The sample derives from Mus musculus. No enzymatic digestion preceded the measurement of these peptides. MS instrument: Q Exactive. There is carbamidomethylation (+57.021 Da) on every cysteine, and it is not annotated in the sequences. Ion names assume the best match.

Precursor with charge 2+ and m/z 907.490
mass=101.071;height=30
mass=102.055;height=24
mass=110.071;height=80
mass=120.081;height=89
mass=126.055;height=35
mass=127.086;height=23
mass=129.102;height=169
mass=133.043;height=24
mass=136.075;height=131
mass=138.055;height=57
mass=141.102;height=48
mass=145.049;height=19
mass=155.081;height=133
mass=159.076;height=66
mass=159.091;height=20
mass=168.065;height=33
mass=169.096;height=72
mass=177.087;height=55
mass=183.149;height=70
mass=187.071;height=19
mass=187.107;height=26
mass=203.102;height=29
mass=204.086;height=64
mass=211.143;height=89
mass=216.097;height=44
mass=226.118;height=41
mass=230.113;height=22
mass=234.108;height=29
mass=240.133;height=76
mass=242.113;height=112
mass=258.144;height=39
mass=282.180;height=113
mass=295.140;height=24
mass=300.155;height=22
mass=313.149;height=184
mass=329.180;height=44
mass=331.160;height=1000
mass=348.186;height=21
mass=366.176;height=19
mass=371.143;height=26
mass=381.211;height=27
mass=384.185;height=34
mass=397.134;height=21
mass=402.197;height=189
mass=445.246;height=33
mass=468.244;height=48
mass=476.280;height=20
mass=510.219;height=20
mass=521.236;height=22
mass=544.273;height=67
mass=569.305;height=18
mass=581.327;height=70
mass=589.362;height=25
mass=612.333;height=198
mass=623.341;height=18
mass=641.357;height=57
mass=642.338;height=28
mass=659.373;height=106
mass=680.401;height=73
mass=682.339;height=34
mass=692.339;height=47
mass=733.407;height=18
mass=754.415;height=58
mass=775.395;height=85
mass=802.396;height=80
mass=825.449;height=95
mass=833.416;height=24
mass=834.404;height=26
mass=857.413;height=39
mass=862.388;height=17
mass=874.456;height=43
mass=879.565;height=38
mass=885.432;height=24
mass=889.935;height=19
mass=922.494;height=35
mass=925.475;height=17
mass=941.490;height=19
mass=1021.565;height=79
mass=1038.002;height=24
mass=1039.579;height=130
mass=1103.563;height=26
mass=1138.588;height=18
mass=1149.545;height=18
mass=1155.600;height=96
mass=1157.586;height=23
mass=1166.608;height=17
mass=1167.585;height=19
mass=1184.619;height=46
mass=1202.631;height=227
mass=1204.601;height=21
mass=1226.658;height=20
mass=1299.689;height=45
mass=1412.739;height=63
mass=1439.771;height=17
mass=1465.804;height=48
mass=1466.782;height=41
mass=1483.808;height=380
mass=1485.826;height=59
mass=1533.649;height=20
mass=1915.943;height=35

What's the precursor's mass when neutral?
1812.965 Da; that is (m/z − 1.00728) times 2.

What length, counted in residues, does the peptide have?
Length: 19 residues.

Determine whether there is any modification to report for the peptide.
No, nothing to report.

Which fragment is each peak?
331.160 = y4; 1483.808 = b15; 1202.631 = b12; 612.333 = y7; 402.197 = y5; 313.149 = y4-H2O; 155.081 = int. PG; 136.075 = Imm-Y; 1039.579 = b11; 282.180 = int. PLA; 242.113 = int. PGS; 659.373 = b7; 1155.600 = y12; 211.143 = int. PL; 775.395 = y8; 1021.565 = b11-H2O; 240.133 = b3-H2O; 169.096 = b2-H2O; 183.149 = int. PL-CO; 544.273 = int. PPSVY; 159.076 = y2-H2O; 641.357 = b7-H2O; 177.087 = y2; 1465.804 = b15-H2O; 1184.619 = b12-H2O; 1299.689 = b13; 216.097 = y3-H2O; 329.180 = b4; 874.456 = y9; 1466.782 = b15-NH3; 226.118 = int. APG; 258.144 = b3; 922.494 = b10-H2O; 384.185 = y5-H2O; 445.246 = int. YPLA; 203.102 = int. TT; 234.108 = y3; 642.338 = b7-NH3; 381.211 = int. PPSV; 187.107 = b2; 127.086 = int. PG-CO; 230.113 = int. SAA; 300.155 = int. TTP; 733.407 = b15-H2O++

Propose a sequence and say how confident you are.
VSAAKTTPPSVYPLAPGSA
Confidence: 99%